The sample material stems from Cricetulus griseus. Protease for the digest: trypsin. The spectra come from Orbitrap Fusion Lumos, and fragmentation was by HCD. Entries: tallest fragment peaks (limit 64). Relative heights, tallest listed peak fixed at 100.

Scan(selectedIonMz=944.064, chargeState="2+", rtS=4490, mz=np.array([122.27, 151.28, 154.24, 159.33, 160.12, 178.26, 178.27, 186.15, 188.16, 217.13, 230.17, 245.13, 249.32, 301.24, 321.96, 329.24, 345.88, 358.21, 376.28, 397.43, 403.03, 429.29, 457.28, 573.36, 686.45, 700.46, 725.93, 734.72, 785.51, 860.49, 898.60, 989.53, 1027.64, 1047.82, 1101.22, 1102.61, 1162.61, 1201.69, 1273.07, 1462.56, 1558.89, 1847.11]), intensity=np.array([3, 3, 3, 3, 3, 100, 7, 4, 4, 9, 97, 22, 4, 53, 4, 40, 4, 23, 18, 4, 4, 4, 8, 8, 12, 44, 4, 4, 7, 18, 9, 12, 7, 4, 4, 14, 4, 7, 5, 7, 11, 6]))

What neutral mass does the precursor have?
Result 1886.113 Da; calc: (m/z − 1.00728) × 2.

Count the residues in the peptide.
Its length is 12 residues.

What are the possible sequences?
- (+229.16)-VPFLVLEC(+57.02)PNLK(+229.16): high, 99%

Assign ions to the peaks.
217.13 [internal PF-CO]; 230.17 [tag ion]; 245.13 [internal PF]; 301.24 [a1]; 329.24 [b1]; 358.21 [internal PFL]; 376.28 [y1]; 457.28 [internal PFLV]; 573.36 [b3]; 686.45 [b4]; 700.46 [y4]; 785.51 [b5]; 860.49 [y5]; 898.60 [b6]; 989.53 [y6]; 1027.64 [b7]; 1102.61 [y7]; 1201.69 [y8]; 1558.89 [y11]

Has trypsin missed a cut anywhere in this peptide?
None present.

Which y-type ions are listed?
y1, y4, y5, y6, y7, y8 and y11.

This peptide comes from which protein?
Oligosaccharyltransferase complex subunit (H671_1g3510, G3IH78), residues 7 to 18; number of other genes with the same peptide: 3.

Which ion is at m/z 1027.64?
Ion: b7. m/z: 1027.64. Corresponds to the first 7 residues (VPFLVLE), charge 1+.